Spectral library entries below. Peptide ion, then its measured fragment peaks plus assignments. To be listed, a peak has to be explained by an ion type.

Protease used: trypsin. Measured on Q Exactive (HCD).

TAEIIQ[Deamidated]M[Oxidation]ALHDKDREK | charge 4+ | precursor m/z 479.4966
  145.097 100 (a2)
  173.092 70 (b2)
  750.877 41 (y12^2)
  694.335 35 (y11^2)
  464.236 31 (y7^2)
  718.877 30 (y12-CH4SO^2)
  629.814 26 (y10^2)
  432.256 25 (y3)
  662.836 24 (y11-CH4SO^2 isotope)
  662.337 24 (y11-CH4SO^2)
  302.134 24 (b3)
  556.296 21 (y9^2)
  597.815 21 (y10-CH4SO^2)
  790.405 21 (y6)
  927.464 21 (y7)
  685.330 18 (y11-H2O^2)
  675.377 15 (y5)
  520.778 14 (y8^2)
  147.113 13 (y1)
  547.282 9 (y4)
  500.921 9 (y12^3)
  155.081 7 (b2-H2O)
  314.171 7 (int. AEI)
  1040.550 6 (y8)
  284.124 6 (b3-H2O)
  415.220 6 (b4)
  807.421 6 (y13^2)
  390.169 5 (int. IQ[Deamidated]M[Oxidation])
  1111.586 5 (y9)
  395.705 2 (y6^2)
  387.225 2 (a4)
  348.123 2 (int. Q[Deamidated]M[Oxidation]A)
  461.207 2 (int. IQ[Deamidated]M[Oxidation]A)
  338.191 2 (y5^2)
  274.139 2 (a3)
Posterior probability: 99%

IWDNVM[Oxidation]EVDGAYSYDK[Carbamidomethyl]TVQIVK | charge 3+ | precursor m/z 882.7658
  272.176 100 (a2)
  300.171 72 (b2)
  1237.681 57 (y10)
  1643.830 49 (y14)
  1400.747 49 (y11)
  277.085 46 (int. M[Oxidation]E)
  376.154 43 (int. VM[Oxidation]E)
  246.181 42 (y2)
  1528.803 38 (y13)
  230.077 37 (int. DN)
  329.146 36 (int. DNV)
  415.198 33 (b3)
  302.114 31 (int. WD)
  1150.647 28 (y9)
  487.324 28 (y4)
  987.584 27 (y8)
  872.557 27 (y7)
  416.157 26 (int. WDN)
  687.440 26 (y6)
  1009.992 24 (y17^2)
  359.265 24 (y3)
  822.418 21 (y14^2)
  978.494 19 (y17-CH4SO^2 isotope)
  628.309 19 (b5)
  586.393 18 (y5)
  764.904 18 (y13^2)
  871.952 18 (y15^2)
  476.181 17 (int. DNVM[Oxidation])
  515.226 17 (int. WDNV)
  186.124 17 (int. NV-CO)
  529.241 16 (b4)
  936.473 16 (y16^2)
  183.113 16 (int. TV-H2O)
  1742.899 15 (y15)
  977.993 14 (y17-CH4SO^2)
  491.180 14 (int. M[Oxidation]EVD)
  700.875 13 (y11^2)
  244.093 12 (int. DGA)
  1471.783 12 (y12)
  619.344 11 (y10^2)
  361.153 11 (int. NVM[Oxidation])
  259.075 11 (int. M[Oxidation]E-H2O)
  600.315 10 (a5)
  1174.061 10 (y20^2)
  1871.936 9 (y16)
  249.090 9 (int. M[Oxidation]E-CO)
  247.111 9 (int. VM[Oxidation])
  214.119 8 (int. NV)
  1142.062 8 (y20-CH4SO^2)
  490.198 8 (int. NVM[Oxidation]E)
  301.151 8 (int. DK[Carbamidomethyl])
  611.283 8 (b5-NH3)
  470.296 8 (y4-NH3)
  341.219 7 (int. VQI)
  201.123 7 (int. TV)
  512.215 7 (b4-NH3)
  1157.504 6 (b10-H2O)
  228.135 6 (int. VQ)
  358.143 6 (int. VM[Oxidation]E-H2O)
  436.783 6 (y7^2)
  758.320 6 (b6-NH3)
  1626.812 6 (y14-NH3)
  329.180 6 (int. TVQ)
  228.171 6 (y2-H2O)
  242.150 5 (int. QI)
  575.828 5 (y9^2)
  1116.549 5 (y19^2)
Posterior probability: 90%